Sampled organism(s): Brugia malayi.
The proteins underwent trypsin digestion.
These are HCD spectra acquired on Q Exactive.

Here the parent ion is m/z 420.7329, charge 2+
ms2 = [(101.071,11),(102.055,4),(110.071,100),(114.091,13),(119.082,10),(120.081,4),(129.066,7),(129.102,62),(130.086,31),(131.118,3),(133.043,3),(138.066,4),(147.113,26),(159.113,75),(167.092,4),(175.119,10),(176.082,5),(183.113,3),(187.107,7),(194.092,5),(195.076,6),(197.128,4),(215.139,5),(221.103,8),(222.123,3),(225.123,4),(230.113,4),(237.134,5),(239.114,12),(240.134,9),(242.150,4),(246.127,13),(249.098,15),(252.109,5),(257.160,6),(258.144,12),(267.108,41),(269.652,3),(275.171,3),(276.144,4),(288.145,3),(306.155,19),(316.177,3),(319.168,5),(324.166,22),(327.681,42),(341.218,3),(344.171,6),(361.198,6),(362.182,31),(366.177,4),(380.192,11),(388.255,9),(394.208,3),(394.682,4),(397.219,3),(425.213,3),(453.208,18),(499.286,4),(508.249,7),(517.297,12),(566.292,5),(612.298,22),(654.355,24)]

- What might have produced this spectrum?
  SVHELQK, 99%

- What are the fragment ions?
  immonium Q at 101.071 | immonium E at 102.055 | immonium H at 110.071 | y1-18 at 129.102 | y1-17 at 130.086 | y1 at 147.113 | a2 at 159.113 | b2 at 187.107 | VH internal at 237.134 | HE-28 internal at 239.114 | LQ internal at 242.150 | HE-18 internal at 249.098 | y2-18 at 257.160 | y2-17 at 258.144 | HE internal at 267.108 | y2 at 275.171 | b3-18 at 306.155 | y5-17^2+ at 319.168 | b3 at 324.166 | y5^2+ at 327.681 | HEL-18 internal at 362.182 | VHE internal at 366.177 | HEL internal at 380.192 | y3 at 388.255 | a4 at 425.213 | b4 at 453.208 | y4-18 at 499.286 | HELQ internal at 508.249 | y4 at 517.297 | b5 at 566.292 | y5 at 654.355